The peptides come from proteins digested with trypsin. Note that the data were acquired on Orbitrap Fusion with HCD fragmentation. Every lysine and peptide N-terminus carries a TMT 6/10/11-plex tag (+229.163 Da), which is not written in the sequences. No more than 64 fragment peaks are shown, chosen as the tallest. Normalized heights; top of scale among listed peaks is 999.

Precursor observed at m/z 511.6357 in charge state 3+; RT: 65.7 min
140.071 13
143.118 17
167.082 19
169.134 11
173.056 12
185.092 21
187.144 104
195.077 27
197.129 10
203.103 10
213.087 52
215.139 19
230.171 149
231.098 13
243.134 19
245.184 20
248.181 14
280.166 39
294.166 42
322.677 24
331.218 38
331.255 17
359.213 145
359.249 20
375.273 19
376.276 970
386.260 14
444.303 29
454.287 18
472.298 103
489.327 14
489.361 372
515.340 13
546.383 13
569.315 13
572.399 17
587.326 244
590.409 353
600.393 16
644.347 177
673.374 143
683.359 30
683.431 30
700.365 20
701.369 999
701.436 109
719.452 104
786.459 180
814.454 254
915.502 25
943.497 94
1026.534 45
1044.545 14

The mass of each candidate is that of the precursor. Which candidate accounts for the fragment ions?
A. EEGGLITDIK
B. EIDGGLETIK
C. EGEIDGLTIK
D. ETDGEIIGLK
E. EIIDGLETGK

B, sequence EIDGGLETIK.

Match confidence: 99%
Ions assigned: 173.056 -> internal DG, 187.144 -> internal TI-CO, 197.129 -> internal TI-H2O, 203.103 -> internal ET-CO, 213.087 -> internal ET-H2O, 215.139 -> internal TI, 230.171 -> whole tag, 231.098 -> internal ET, 243.134 -> internal LE, 245.184 -> y(2)++, 331.218 -> a(1), 359.213 -> b(1), 359.249 -> y(1)-NH3, 376.276 -> y(1), 444.303 -> a(2), 454.287 -> b(2)-H2O, 472.298 -> b(2), 489.361 -> y(2), 569.315 -> b(3)-H2O, 572.399 -> y(3)-H2O, 587.326 -> b(3), 590.409 -> y(3), 644.347 -> b(4), 673.374 -> a(5), 683.359 -> b(5)-H2O, 701.369 -> b(5), 701.436 -> y(4)-H2O, 719.452 -> y(4), 786.459 -> a(6), 814.454 -> b(6), 915.502 -> a(7), 943.497 -> b(7), 1026.534 -> b(8)-H2O, 1044.545 -> b(8)